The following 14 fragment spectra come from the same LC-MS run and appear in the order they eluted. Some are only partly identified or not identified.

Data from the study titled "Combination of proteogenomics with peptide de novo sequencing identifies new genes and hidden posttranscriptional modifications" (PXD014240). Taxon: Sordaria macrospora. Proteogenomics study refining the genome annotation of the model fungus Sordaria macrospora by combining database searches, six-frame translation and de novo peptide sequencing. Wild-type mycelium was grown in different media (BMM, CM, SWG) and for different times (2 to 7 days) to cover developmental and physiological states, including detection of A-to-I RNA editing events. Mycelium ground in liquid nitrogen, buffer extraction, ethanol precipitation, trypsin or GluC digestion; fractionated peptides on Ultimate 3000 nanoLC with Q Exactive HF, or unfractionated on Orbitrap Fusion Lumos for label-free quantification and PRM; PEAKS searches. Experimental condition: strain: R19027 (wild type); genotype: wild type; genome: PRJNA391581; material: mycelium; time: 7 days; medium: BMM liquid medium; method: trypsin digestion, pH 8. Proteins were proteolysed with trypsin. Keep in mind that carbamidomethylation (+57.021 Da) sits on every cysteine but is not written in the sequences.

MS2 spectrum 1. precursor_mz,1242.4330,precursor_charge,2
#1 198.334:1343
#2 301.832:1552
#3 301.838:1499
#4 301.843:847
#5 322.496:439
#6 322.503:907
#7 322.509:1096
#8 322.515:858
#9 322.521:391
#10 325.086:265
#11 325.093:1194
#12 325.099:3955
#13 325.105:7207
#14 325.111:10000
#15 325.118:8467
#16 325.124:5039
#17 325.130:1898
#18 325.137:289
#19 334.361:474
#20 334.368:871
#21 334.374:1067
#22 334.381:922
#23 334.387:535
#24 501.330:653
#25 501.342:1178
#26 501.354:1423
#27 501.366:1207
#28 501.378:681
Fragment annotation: -
Suggested sequence: unidentified

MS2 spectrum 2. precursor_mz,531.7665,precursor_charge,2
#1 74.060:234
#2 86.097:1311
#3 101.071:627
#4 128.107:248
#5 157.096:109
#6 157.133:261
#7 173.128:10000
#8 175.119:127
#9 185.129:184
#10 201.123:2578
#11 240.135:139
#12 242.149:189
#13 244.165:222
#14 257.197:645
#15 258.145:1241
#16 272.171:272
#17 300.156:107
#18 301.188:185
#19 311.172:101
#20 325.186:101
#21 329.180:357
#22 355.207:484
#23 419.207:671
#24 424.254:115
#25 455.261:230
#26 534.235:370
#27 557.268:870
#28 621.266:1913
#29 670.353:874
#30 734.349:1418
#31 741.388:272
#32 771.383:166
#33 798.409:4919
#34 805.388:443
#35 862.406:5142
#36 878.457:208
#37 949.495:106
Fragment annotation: -
Suggested sequence: not identified

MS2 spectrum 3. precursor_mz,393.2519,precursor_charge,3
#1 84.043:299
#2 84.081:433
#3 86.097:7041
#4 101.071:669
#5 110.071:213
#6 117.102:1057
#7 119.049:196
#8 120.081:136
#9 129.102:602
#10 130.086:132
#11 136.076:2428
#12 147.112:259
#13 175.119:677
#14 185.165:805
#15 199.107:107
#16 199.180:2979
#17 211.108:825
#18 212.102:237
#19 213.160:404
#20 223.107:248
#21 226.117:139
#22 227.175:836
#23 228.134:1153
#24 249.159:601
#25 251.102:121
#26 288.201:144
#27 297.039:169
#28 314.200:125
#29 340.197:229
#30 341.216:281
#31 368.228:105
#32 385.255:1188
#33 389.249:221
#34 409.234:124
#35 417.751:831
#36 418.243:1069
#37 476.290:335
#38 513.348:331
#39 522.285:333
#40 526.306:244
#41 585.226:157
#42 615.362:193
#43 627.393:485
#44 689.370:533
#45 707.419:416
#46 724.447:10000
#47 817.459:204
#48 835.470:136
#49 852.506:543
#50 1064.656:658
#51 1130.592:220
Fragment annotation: 724.45: y7; 86.10: imm(L/I); 228.13: int(VAG); 185.17: a2; 1064.66: y11; 129.10: y1-H2O; 84.08: imm(K-NH3); 707.42: y7-NH3; 213.16: b2; 341.22: b4; 147.11: y1; 110.07: imm(H); 130.09: y1-NH3
Suggested sequence: LVAGLHAAGLKK
ID confidence: unlikely

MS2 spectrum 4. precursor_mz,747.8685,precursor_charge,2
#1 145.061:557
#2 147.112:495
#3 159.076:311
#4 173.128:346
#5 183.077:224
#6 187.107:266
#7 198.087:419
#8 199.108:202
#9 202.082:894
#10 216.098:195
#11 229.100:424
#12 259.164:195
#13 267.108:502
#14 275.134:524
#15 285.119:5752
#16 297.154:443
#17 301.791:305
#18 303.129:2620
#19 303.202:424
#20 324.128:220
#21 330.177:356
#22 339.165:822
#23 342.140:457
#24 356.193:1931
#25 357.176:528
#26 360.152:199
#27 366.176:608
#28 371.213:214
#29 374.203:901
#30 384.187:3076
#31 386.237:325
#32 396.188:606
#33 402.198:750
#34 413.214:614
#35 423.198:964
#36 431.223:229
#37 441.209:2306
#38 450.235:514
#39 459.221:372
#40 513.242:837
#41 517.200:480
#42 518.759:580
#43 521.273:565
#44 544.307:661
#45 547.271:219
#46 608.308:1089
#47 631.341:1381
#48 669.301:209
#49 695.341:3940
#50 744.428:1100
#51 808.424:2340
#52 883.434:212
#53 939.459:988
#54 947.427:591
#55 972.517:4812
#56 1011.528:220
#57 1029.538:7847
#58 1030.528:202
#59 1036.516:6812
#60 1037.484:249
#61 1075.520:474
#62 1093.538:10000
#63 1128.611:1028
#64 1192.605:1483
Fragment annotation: -
Suggested sequence: no reliable match

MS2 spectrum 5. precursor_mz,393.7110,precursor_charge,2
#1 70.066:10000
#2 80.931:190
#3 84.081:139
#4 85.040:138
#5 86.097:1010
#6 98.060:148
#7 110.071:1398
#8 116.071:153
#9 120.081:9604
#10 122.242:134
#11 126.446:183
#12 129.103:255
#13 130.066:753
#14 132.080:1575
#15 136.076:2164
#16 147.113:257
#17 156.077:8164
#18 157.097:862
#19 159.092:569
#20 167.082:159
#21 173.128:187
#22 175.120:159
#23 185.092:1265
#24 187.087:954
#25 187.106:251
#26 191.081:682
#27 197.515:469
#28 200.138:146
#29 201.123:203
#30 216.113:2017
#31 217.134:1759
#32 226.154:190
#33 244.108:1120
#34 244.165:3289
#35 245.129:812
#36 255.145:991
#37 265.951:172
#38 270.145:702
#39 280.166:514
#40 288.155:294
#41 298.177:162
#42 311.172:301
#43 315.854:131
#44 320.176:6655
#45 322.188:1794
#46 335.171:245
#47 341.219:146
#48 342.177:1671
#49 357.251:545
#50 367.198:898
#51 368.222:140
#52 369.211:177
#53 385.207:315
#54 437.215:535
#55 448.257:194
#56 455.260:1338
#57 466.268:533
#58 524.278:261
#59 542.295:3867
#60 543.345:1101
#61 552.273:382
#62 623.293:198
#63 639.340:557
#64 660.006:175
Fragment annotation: -
Suggested sequence: not identified

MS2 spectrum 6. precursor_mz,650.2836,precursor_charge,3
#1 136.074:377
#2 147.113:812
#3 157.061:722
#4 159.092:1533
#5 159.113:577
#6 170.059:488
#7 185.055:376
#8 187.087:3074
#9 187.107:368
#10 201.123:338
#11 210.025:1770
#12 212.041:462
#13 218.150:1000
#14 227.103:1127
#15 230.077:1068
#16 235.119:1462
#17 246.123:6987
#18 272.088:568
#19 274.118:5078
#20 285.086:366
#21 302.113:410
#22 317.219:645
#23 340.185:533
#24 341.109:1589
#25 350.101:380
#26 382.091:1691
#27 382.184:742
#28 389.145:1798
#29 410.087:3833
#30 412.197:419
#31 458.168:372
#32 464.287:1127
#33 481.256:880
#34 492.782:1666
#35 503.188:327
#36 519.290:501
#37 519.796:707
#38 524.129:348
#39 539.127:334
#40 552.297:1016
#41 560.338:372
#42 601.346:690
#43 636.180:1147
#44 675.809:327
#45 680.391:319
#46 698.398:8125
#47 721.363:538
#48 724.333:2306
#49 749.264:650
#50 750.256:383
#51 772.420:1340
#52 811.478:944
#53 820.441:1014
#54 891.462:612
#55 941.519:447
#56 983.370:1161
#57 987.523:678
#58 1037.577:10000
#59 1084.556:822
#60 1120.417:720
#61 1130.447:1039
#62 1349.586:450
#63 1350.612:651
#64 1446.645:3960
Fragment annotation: -
Suggested sequence: no reliable match

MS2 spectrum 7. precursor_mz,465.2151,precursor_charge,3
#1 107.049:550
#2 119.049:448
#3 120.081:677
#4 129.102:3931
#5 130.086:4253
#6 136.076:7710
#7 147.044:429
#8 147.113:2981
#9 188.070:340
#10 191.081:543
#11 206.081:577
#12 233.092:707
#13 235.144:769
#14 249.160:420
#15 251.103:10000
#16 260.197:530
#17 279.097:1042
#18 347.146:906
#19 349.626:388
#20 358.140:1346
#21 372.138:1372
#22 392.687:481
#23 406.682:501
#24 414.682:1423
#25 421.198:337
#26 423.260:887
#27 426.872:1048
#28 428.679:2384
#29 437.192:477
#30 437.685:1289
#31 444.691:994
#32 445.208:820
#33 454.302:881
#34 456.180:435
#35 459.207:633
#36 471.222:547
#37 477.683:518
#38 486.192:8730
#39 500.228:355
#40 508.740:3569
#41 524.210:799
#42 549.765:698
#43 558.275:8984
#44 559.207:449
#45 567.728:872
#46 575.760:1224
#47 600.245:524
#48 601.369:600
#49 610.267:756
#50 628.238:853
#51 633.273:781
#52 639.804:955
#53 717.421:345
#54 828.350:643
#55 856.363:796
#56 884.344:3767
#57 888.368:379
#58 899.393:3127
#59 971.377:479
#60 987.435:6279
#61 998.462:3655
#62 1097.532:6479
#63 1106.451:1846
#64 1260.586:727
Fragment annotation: -
Suggested sequence: no confident match

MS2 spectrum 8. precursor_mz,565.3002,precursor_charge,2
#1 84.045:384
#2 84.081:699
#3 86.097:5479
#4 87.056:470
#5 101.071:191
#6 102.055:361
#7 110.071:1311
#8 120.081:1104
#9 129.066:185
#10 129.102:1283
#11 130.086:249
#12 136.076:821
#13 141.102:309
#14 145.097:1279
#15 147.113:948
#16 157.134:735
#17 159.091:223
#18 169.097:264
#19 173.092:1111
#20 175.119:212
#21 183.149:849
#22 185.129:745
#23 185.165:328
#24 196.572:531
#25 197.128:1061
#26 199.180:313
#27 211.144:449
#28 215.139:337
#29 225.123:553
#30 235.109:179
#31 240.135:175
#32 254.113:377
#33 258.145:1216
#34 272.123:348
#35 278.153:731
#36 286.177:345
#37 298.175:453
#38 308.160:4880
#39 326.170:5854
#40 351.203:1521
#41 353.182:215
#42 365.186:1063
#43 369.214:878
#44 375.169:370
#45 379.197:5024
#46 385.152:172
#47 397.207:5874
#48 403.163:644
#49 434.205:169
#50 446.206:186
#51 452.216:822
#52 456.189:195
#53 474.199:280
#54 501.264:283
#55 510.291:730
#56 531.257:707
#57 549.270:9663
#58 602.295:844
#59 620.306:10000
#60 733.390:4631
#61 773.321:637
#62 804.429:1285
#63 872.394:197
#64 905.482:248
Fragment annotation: -
Suggested sequence: unassigned

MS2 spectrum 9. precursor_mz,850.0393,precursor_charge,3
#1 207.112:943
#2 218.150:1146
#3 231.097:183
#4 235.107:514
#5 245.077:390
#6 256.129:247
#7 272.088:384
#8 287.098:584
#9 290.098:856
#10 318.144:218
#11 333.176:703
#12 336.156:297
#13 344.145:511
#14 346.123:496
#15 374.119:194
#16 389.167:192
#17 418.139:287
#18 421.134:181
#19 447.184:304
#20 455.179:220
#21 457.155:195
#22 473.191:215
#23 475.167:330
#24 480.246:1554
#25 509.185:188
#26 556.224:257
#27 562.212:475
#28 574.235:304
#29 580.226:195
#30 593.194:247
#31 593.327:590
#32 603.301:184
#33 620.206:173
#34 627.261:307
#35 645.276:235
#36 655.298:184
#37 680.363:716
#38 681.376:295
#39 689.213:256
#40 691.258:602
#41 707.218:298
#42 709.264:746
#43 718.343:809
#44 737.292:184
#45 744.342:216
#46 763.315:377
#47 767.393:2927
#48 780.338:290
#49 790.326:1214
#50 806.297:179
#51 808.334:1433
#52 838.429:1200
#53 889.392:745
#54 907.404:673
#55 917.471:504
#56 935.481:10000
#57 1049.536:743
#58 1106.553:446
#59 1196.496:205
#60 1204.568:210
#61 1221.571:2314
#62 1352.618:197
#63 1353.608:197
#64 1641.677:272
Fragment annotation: -
Suggested sequence: unknown

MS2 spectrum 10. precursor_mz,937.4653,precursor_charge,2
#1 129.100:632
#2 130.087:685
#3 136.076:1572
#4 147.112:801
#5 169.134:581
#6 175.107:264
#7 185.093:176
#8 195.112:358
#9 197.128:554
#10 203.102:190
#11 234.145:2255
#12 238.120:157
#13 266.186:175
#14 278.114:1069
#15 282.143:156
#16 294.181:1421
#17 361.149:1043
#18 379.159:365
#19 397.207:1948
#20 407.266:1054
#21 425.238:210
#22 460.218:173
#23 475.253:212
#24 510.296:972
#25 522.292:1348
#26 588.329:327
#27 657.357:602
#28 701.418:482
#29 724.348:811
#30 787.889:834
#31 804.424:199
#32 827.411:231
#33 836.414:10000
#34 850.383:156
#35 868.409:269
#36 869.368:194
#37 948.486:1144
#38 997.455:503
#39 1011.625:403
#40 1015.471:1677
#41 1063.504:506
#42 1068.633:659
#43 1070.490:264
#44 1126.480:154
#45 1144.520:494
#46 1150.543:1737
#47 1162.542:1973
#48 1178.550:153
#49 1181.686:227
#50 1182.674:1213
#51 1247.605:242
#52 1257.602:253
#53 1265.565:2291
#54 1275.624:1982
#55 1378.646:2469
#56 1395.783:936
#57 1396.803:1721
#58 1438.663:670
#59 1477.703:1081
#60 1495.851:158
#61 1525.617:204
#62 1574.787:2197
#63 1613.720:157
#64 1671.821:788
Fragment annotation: -
Suggested sequence: no peptide assigned

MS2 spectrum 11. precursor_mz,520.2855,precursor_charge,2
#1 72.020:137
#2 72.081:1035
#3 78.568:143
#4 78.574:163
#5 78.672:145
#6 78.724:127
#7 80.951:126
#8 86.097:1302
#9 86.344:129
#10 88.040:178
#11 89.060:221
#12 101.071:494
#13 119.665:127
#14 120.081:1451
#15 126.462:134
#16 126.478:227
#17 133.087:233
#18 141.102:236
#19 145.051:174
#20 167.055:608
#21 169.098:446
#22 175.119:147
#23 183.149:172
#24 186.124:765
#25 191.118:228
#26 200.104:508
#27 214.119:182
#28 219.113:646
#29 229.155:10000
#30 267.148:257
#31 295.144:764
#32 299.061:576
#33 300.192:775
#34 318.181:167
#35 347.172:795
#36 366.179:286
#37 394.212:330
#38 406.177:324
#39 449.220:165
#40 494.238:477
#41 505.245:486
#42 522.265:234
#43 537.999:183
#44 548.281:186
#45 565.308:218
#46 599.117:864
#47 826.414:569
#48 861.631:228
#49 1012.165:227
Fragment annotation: -
Suggested sequence: no reliable match

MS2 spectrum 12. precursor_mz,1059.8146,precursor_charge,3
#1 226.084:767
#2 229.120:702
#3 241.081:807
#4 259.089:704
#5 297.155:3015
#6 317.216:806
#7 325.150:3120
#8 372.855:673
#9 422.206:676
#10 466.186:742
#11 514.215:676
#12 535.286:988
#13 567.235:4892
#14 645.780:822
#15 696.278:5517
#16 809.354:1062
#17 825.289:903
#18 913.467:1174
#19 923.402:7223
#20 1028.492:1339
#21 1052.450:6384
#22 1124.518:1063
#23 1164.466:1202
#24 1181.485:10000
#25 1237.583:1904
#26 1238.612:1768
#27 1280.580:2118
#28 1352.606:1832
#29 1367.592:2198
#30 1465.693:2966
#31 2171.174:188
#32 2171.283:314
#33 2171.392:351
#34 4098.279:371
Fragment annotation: -
Suggested sequence: none found

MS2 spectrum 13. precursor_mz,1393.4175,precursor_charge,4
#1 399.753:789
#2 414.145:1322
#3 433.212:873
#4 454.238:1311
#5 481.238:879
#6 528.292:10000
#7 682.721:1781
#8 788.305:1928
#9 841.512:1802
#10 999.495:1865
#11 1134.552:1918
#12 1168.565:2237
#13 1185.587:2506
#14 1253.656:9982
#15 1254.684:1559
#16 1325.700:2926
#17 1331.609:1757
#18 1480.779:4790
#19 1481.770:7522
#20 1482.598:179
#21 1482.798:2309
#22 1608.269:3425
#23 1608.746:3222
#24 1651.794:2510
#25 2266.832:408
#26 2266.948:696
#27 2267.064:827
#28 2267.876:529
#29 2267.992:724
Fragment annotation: -
Suggested sequence: no confident match

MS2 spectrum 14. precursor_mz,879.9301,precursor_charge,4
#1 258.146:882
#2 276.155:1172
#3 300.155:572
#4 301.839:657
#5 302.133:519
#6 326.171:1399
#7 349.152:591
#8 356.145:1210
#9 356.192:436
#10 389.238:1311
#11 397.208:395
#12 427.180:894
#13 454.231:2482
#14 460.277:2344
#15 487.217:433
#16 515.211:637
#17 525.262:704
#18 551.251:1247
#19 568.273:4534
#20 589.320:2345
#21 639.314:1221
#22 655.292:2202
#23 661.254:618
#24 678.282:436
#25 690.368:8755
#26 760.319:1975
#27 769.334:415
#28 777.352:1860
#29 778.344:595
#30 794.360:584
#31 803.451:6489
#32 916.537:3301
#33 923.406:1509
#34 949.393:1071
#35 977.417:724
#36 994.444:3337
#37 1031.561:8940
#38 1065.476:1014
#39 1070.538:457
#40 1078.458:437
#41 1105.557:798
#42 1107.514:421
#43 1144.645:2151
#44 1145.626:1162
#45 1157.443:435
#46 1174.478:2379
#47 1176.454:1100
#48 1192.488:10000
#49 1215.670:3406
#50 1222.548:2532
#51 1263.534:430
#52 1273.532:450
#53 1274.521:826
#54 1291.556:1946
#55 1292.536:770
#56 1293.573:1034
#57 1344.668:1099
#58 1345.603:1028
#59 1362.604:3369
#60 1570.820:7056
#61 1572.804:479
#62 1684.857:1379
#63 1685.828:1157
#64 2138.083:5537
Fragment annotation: -
Suggested sequence: unidentified